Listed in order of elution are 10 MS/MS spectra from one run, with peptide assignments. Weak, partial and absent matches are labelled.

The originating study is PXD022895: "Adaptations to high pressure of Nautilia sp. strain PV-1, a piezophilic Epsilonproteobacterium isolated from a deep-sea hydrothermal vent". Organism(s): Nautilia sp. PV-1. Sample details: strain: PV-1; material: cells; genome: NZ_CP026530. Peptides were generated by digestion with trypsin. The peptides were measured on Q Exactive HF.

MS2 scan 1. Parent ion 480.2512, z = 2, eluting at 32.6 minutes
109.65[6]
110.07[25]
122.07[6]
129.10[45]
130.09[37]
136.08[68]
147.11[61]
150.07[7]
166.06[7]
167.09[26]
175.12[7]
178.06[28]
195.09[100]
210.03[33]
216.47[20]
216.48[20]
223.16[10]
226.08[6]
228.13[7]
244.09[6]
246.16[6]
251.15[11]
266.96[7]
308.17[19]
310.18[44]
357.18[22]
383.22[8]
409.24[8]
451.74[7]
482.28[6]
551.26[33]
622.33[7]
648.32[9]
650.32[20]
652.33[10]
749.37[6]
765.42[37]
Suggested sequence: no reliable match
Observed mass: 958.488 Da

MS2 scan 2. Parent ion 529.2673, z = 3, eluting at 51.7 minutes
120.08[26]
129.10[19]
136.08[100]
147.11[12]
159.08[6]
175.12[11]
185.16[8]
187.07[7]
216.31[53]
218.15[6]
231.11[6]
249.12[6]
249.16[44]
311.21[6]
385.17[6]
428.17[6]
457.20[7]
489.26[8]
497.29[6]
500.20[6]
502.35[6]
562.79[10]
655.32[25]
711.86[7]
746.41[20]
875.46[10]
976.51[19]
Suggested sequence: YLGEFTEEDAKKR (98%)
Elemental formula: C70H108N18O24 | Monoisotopic mass: 1584.7784 Da | Backbone bonds with an ion: 7 of 12 | Observed mass: 1584.780 Da | Order taken from the database: G3-F5, E8-D9, A10-K12
Annotated peaks: y1 175.12; y4 502.35; y6 746.41; y7 875.46; y8 976.51; y11++ 655.32; y12++ 711.86; a2 249.16; int GE-CO 159.08; int GE 187.07; int FT-H2O 231.11; int FT 249.12; immonium F 120.08; immonium Y 136.08

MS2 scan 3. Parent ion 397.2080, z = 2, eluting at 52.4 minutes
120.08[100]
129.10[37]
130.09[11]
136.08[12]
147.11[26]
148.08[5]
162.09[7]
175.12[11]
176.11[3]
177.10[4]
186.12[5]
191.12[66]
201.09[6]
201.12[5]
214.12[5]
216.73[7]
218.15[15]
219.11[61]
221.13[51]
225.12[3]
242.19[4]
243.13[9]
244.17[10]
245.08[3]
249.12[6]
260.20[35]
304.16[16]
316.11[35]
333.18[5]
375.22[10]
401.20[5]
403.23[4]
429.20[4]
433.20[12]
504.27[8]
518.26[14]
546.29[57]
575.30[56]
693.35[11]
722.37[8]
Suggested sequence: AFAEDLK (98%)
Elemental formula: C36H56N8O12 | Monoisotopic mass: 792.4018 Da | Backbone bonds with an ion: 6 of 6 | Observed mass: 792.401 Da | Order taken from the database: none
Annotated peaks: y1 147.11; y2 260.20; y3 375.22; y4 504.27; y5 575.30; y6 722.37; b2 219.11; y1-H2O 129.10; y1-NH3 130.09; y2-H2O 242.19; a2 191.12; int AE 201.09; int ED 245.08; int AED 316.11; int AEDL 429.20; immonium F 120.08

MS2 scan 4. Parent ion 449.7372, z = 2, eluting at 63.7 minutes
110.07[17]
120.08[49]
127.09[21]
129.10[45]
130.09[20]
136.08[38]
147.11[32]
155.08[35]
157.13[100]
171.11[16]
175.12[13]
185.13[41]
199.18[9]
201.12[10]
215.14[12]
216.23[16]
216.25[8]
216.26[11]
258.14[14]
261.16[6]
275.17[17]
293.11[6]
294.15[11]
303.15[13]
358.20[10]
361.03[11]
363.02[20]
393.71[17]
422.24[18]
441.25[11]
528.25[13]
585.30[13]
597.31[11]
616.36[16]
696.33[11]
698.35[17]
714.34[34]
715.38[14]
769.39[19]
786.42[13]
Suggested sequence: ALEYFQK (90%)
Elemental formula: C43H63N9O12 | Monoisotopic mass: 897.4596 Da | Backbone bonds with an ion: 5 of 6 | Observed mass: 897.460 Da | Order taken from the database: A1-L2
Annotated peaks: y1 147.11; y2 275.17; y3 422.24; y4 585.30; y5 714.34; b2 185.13; y1-H2O 129.10; y1-NH3 130.09; y2-NH3 258.14; y5-H2O 696.33; a2 157.13; int EY 293.11; immonium F 120.08; immonium Y 136.08

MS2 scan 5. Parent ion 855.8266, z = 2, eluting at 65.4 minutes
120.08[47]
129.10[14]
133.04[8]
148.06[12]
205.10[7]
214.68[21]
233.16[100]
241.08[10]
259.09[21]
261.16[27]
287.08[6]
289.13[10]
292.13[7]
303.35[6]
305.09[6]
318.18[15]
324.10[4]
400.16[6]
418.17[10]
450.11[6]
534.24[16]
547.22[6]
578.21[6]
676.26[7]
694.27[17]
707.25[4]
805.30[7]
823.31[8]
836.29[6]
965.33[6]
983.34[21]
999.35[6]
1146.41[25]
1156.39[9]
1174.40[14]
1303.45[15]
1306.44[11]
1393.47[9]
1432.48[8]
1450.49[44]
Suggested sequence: LFGSC(+57.02)YC(+57.02)EC(+57.02)KEEE (99%)
Elemental formula: C70H103N17O27S3 | Monoisotopic mass: 1709.6371 Da | Backbone bonds with an ion: 9 of 12 | Observed mass: 1709.639 Da | Order taken from the database: L1-F2, K10-E12
Annotated peaks: y1 148.06; y4 534.24; y5 694.27; y6 823.31; y7 983.34; y8 1146.41; y9 1306.44; y10 1393.47; y11 1450.49; b2 261.16; b3 318.18; y2-H2O 259.09; y5-H2O 676.26; y6-H2O 805.30; y7-H2O 965.33; y11-H2O 1432.48; a2 233.16; int FG 205.10; int GSC(+57.02)-H2O 287.08; int C(+57.02)K 289.13; int FGS 292.13; int GSC(+57.02) 305.09; int C(+57.02)Y 324.10; int EC(+57.02)K-H2O 400.16; int EC(+57.02)K 418.17; int C(+57.02)EC(+57.02) 450.11; int EC(+57.02)KE 547.22; int C(+57.02)EC(+57.02)K 578.21; immonium F 120.08; immonium C(cam) 133.04

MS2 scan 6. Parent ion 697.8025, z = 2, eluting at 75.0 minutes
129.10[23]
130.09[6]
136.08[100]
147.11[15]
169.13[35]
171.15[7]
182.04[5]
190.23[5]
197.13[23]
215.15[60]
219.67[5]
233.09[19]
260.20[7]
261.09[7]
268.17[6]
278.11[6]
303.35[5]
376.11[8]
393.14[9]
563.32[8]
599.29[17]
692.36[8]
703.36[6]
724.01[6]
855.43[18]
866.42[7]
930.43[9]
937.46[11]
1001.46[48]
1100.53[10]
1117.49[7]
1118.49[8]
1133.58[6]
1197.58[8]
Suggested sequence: no reliable match
Observed mass: 1393.590 Da

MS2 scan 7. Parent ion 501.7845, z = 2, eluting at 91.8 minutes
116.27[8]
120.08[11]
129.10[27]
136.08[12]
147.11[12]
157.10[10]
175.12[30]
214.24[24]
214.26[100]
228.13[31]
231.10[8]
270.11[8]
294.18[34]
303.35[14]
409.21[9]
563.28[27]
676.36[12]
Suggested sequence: VGAVLPGDFK (99%)
Elemental formula: C47H75N11O13 | Monoisotopic mass: 1001.5546 Da | Backbone bonds with an ion: 7 of 9 | Observed mass: 1001.554 Da | Order taken from the database: V1-G2, P6-G7
Annotated peaks: y1 147.11; y2 294.18; y3 409.21; y5 563.28; y6 676.36; b2 157.10; b3 228.13; a2 129.10; int PGD 270.11; immonium F 120.08

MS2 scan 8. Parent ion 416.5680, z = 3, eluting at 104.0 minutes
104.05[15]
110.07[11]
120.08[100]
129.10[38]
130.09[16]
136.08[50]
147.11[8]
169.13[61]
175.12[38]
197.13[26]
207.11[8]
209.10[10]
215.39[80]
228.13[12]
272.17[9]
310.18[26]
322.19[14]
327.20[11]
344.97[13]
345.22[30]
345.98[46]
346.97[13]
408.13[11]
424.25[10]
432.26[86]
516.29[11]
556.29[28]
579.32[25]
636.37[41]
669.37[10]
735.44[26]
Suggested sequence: IAHAYLFSGLR (98%)
Elemental formula: C59H90N16O14 | Monoisotopic mass: 1246.6822 Da | Backbone bonds with an ion: 6 of 10 | Observed mass: 1246.682 Da | Order taken from the database: I1-H3, A4-Y5, G9-L10
Annotated peaks: y1 175.12; y3 345.22; y4 432.26; y5 579.32; b3 322.19; b5 556.29; b6 669.37; int AH 209.10; immonium H 110.07; immonium F 120.08; immonium Y 136.08

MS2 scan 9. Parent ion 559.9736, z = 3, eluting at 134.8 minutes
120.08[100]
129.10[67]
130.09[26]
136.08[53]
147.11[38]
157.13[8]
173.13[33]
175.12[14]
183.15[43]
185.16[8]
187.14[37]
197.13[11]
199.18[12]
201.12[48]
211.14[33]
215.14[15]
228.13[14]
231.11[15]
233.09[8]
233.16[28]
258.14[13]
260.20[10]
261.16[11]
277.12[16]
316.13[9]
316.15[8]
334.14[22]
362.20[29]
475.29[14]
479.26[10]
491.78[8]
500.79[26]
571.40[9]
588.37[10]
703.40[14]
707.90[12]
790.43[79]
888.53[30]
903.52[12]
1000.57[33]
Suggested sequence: YSTVAGVPLSDLLSQK (99%)
Elemental formula: C75H124N18O25 | Monoisotopic mass: 1676.8985 Da | Backbone bonds with an ion: 8 of 15 | Observed mass: 1676.899 Da | Order taken from the database: Y1-V7, S14-Q15
Annotated peaks: y1 147.11; y3 362.20; y4 475.29; y5 588.37; y6 703.40; y7 790.43; y8 903.52; y9 1000.57; y9++ 500.79; y1-H2O 129.10; y1-NH3 130.09; y2-NH3 258.14; y9-H2O++ 491.78; b2-H2O 233.09; b3-H2O 334.14; int VAG 228.13; int LSD 316.15; immonium Y 136.08

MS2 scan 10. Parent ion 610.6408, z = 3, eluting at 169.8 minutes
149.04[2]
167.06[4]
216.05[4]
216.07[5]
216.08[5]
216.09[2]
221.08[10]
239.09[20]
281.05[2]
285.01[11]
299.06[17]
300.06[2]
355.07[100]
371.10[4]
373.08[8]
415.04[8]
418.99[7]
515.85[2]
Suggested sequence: no reliable match
Observed mass: 1828.901 Da